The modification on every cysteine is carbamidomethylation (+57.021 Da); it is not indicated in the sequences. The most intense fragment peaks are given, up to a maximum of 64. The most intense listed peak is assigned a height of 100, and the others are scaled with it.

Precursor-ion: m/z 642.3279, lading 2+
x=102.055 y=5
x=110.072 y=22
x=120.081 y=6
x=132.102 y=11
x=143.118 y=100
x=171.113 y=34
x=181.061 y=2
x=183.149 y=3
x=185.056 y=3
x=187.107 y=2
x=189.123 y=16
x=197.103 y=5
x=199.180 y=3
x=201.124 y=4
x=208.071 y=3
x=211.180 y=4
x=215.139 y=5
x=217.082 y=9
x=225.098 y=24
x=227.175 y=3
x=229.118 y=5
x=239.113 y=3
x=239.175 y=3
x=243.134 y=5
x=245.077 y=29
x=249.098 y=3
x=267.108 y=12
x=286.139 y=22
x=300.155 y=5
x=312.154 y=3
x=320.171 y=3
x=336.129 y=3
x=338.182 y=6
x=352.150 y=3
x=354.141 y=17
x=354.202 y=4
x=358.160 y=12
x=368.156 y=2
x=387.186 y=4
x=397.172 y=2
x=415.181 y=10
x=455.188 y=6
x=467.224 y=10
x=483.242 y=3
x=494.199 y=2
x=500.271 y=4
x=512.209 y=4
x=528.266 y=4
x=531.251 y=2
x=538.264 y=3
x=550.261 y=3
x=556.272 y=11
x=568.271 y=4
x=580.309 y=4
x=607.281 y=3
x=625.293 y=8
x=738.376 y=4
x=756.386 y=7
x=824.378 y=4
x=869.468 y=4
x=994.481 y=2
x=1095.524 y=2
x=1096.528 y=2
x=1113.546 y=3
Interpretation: GLDELISHETGI - 0.99
Molecular formula: C55H90N14O21 | Calculated monoisotopic mass: 1282.6405 Da | Error: +0.6 ppm | Intensity explained: 87% | Cleavages seen: 8 of 11 | Protein: Cell shape-determining protein MreB (mreB, Q31RI7) | Location: 298-309 | Taxon: Synechococcus elongatus | Neutral mass: 1282.641 Da
Peaks accounted for: 143.118 a2; 171.113 b2; 245.077 int. DE; 225.098 int. SH; 110.072 imm(H); 286.139 b3; 354.141 int. SHE; 189.123 y2; 267.108 int. HE; 358.160 int. LDE; 132.102 y1; 556.272 y5; 467.224 int. ISHE; 415.181 b4; 217.082 int. DE-CO; 625.293 y6-H2O; 756.386 y7; 338.182 int. ISH; 455.188 int. SHET; 102.055 imm(E); 229.118 int. LD; 243.134 int. EL; 197.103 int. SH-CO; 215.139 int. EL-CO; 869.468 y8; 738.376 y7-H2O; 387.186 a4; 500.271 a5; 201.124 int. IS; 528.266 b5; 239.113 int. HE-CO; 249.098 int. HE-H2O; 320.171 int. ISH-H2O; 1113.546 y10; 336.129 int. SHE-H2O; 199.180 int. LI-CO; 227.175 int. LI; 538.264 y5-H2O; 1096.528 b10 iso1; 1095.524 b10; 994.481 b9; 368.156 int. HET; 397.172 b4-H2O

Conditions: organism=Synechococcus elongatus PCC 7942 = FACHB-805. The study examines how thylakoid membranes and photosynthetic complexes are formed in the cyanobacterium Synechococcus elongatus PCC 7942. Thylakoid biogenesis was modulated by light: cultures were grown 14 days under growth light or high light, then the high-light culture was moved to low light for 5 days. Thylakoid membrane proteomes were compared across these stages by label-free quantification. Recorded for this sample: strain: PCC 7942; material: isolated thylakoid membranes; genotype: wild type; medium: BG11; treatment: growth light (40 µmol photons m-2 s-1); time: 14 days. The peptides result from digestion with trypsin. These spectra were measured on Q Exactive.